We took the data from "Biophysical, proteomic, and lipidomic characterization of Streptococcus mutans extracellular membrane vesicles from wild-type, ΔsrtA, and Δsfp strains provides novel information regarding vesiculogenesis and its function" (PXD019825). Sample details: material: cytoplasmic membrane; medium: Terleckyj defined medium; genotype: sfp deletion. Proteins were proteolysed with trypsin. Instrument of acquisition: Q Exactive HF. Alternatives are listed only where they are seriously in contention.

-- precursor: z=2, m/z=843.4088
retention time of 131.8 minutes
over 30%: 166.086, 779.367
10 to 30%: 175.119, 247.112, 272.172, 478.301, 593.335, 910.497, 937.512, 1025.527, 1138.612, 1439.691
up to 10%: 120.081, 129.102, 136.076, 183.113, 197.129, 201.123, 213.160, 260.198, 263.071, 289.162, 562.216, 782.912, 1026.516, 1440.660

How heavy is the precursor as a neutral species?
The expression (m/z − 1.00728) × 2 evaluates to 1684.803 Da.

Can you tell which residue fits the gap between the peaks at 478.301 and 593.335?
Delta = 115.034; match: aspartate (D) (residue mass 115.027).

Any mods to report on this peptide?
Yes, the peptide has oxidation on M2.

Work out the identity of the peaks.
260.198 y2 +LK, 478.301 y4 +AF, 593.335 y5 +D, 910.497 y8 +GFI, 1025.527 y9 +D, 1138.612 y10 +L, 1439.691 y13 +DGE, 247.112 b2 +VM(ox), 129.102 y1-H2O, 183.113 b2-CH4SO, 120.081 immonium F

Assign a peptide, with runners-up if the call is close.
VM(ox)DGELDGFIDAFLK, almost certain

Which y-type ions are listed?
y2, y4, y5, y8, y9, y10 and y13.

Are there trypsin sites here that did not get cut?
Missed cleavages: none.